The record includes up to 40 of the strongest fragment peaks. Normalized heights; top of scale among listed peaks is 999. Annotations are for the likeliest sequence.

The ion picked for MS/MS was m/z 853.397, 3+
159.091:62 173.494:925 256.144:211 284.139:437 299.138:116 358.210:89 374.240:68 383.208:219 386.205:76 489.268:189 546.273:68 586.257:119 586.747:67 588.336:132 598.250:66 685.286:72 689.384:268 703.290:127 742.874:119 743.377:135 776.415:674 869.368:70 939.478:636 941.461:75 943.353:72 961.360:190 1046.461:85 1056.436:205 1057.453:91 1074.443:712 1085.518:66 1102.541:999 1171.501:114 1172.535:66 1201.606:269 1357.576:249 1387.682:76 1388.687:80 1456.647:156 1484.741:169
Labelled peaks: 374.24 (y(3) +QVK); 489.27 (y(4) +D); 588.34 (y(5) +V); 689.38 (y(6) +T); 776.42 (y(7) +S); 939.48 (y(8) +Y); 1102.54 (y(9) +Y); 1201.61 (y(10) +V); 1387.68 (y(11) +W); 1484.74 (y(12) +P); 742.87 (y(12)++); 386.21 (b(5)); 703.29 (b(8) +DDS); 961.36 (b(10) +PC(+58.01)); 1074.44 (b(11) +I); 1171.50 (b(12) +P); 1357.58 (b(13) +W); 1456.65 (b(14) +V); 1085.52 (y(9)-NH3); 598.25 (b(7)-H2O); 685.29 (b(8)-H2O); 943.35 (b(10)-H2O); 1056.44 (b(11)-H2O); 358.21 (a(5)); 256.14 (int PW-CO); 284.14 (int PW); 383.21 (int PWV); 546.27 (int PWVY); 159.09 (imm. W); 743.38 (y(12)++ 13C); 1388.69 (y(11) 13C)
Hits:
1) SGAGIDDSPC(+58.01)IPWVYYSTVDQVK (0.99)
Theoretical neutral mass: 2557.1683 Da
Matched intensity: 81%

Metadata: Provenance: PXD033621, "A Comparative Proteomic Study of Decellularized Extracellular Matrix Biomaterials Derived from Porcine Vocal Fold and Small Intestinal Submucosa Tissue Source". The origin of the sample is Sus scrofa. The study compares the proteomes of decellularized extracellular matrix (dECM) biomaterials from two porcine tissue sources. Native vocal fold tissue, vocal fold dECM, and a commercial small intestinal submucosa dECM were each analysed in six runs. Recorded for this sample: material: vocal fold; treatment: native (not decellularized). Digestion of the proteins employed trypsin. Note that the instrument was Orbitrap Fusion.